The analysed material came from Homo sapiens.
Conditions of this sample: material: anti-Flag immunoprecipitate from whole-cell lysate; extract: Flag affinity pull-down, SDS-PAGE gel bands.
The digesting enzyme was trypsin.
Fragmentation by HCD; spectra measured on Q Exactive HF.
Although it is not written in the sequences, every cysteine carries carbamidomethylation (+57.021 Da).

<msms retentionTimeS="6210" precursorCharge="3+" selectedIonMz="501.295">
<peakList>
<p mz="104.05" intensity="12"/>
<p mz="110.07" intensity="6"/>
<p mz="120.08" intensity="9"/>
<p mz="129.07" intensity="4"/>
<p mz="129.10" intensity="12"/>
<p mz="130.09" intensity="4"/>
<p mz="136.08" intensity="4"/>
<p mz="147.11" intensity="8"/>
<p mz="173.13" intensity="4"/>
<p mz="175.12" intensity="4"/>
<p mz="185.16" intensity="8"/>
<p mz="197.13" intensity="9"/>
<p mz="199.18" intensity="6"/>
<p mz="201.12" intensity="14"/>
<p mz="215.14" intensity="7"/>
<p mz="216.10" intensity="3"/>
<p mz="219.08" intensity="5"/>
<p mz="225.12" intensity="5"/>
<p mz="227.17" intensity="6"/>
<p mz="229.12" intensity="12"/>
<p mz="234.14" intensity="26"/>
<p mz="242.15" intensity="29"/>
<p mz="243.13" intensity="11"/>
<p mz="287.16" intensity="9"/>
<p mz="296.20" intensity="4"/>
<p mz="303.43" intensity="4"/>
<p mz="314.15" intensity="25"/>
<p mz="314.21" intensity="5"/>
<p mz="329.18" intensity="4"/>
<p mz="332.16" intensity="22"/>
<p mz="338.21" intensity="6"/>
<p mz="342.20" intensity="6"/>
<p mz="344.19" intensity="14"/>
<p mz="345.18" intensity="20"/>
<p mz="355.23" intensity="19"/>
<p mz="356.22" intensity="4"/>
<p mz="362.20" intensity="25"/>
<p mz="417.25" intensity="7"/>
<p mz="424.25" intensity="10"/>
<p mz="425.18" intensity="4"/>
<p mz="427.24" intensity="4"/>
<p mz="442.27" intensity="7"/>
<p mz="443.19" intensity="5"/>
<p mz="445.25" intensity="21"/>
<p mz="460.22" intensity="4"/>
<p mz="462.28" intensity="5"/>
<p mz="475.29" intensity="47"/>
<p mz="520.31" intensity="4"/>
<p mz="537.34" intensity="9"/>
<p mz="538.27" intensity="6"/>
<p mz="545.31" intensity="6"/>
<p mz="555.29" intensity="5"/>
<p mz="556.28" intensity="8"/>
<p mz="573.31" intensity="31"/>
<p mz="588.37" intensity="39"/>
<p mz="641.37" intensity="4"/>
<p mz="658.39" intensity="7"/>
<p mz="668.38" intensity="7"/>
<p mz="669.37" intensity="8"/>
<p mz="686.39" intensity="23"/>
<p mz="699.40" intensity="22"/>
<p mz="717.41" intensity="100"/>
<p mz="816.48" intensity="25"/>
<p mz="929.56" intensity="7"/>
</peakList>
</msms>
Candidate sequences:
- MSLLQLVEILQSK 99%
Theoretical neutral mass: 1500.8586 Da | Intensity explained: 86% | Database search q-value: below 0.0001 | Observed mass: 1500.863 Da | Residues the ladder does not order: M1-S2
Assignments: 147.11 is y1, 234.14 is y2, 362.20 is y3, 475.29 is y4, 588.37 is y5, 717.41 is y6, 816.48 is y7, 929.56 is y8, 219.08 is b2, 332.16 is b3, 445.25 is b4, 573.31 is b5, 686.39 is b6, 129.10 is y1-H2O, 130.09 is y1-NH3, 344.19 is y3-H2O, 345.18 is y3-NH3, 699.40 is y6-H2O, 520.31 is y9-H2O++, 314.15 is b3-H2O, 427.24 is b4-H2O, 556.28 is b5-NH3, 668.38 is b6-H2O, 669.37 is b6-NH3, 417.25 is a4, 545.31 is a5, 658.39 is a6, 173.13 is int. SL-CO, 199.18 is int. LL-CO, 201.12 is int. SL, 215.14 is int. EI-CO, 216.10 is int. QS, 225.12 is int. EI-H2O, 227.17 is int. LL, 229.12 is int. VE, 242.15 is int. LQ, 243.13 is int. EI, 296.20 is int. SLL-H2O, 314.21 is int. SLL, 329.18 is int. LQS, 338.21 is int. EIL-H2O, 342.20 is int. LVE, 355.23 is int. LLQ, 356.22 is int. EIL, 442.27 is int. SLLQ, 104.05 is imm(M)